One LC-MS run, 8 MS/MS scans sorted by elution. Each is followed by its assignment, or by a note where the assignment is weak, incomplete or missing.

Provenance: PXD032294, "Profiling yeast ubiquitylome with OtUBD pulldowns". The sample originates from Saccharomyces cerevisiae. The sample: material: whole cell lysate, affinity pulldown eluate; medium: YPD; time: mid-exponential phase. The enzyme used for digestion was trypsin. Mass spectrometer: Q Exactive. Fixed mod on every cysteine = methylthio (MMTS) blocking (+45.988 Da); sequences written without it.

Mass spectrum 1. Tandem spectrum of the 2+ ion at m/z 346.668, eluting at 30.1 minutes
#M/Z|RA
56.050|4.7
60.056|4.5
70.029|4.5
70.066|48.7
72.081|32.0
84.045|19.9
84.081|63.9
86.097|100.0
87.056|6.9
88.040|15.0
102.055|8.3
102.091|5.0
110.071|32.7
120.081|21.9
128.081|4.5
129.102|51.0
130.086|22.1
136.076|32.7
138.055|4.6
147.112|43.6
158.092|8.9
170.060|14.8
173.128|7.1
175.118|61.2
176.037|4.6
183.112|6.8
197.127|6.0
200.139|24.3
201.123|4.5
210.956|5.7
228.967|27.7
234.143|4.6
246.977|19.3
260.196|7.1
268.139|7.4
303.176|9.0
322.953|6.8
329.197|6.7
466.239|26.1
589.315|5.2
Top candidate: unassigned

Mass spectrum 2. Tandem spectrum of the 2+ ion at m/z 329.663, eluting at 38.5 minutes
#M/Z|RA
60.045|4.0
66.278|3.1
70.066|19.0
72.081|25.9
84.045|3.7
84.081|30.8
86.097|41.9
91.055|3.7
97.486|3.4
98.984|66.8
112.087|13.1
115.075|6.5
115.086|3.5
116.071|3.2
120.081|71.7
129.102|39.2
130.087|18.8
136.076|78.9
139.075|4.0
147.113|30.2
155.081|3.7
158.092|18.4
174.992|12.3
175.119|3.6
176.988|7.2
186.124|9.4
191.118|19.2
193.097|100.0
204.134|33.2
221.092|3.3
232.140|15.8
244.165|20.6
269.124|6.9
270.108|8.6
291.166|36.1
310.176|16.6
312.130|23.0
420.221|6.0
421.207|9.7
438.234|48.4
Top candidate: no peptide assigned

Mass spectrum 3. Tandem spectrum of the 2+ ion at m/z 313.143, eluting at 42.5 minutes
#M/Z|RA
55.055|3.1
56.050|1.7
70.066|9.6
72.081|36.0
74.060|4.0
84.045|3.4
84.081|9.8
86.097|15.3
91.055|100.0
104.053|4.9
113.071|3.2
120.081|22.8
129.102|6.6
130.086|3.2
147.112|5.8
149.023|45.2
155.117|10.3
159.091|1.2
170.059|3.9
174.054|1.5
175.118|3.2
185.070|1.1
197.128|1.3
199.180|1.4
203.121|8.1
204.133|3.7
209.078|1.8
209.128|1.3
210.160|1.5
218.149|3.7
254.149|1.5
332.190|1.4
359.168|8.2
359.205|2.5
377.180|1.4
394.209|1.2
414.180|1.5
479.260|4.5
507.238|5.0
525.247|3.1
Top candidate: no reliable match

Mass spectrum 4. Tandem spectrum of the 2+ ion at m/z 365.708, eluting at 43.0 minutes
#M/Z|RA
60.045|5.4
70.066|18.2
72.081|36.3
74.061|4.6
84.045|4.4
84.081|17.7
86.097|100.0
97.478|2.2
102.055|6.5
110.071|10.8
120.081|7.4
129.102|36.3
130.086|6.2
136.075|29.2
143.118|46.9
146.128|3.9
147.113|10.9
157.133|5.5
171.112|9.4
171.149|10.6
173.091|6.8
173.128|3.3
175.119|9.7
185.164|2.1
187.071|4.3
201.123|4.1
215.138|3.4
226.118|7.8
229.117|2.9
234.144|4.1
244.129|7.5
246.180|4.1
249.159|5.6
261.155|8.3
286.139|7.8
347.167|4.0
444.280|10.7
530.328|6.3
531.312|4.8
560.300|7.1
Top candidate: no confident match

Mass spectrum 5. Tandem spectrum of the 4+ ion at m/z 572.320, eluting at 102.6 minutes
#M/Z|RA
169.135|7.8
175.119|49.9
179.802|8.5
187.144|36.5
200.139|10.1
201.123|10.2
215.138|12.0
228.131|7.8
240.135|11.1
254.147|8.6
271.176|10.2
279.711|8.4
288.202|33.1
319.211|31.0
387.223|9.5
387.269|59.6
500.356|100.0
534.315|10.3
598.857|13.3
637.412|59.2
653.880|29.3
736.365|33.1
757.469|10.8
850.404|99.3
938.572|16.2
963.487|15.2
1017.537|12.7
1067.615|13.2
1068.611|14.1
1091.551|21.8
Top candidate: unknown

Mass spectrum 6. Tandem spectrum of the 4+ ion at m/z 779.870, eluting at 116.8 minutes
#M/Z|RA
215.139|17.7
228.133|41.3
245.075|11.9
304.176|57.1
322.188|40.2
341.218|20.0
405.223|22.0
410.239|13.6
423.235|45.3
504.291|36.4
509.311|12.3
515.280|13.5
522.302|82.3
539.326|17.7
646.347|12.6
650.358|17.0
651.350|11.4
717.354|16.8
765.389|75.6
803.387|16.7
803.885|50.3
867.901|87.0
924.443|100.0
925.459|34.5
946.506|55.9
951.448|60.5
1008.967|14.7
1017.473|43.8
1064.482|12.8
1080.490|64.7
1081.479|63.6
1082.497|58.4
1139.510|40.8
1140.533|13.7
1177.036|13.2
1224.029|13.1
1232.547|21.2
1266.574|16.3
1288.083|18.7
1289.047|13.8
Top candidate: unassigned

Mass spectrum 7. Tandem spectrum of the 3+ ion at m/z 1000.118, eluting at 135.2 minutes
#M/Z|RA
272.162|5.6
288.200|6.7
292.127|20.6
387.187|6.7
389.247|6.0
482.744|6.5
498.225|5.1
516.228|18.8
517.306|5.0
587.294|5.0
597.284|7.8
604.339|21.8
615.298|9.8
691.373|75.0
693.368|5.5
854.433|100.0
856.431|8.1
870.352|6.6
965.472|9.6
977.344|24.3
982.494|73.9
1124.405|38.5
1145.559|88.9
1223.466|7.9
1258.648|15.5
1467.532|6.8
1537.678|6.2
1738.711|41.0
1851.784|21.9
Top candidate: no peptide assigned

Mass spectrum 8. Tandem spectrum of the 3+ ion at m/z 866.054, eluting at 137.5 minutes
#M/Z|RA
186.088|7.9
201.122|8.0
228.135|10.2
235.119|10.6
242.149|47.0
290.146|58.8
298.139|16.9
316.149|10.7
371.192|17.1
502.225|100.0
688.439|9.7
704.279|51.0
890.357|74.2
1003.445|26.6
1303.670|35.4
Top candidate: unassigned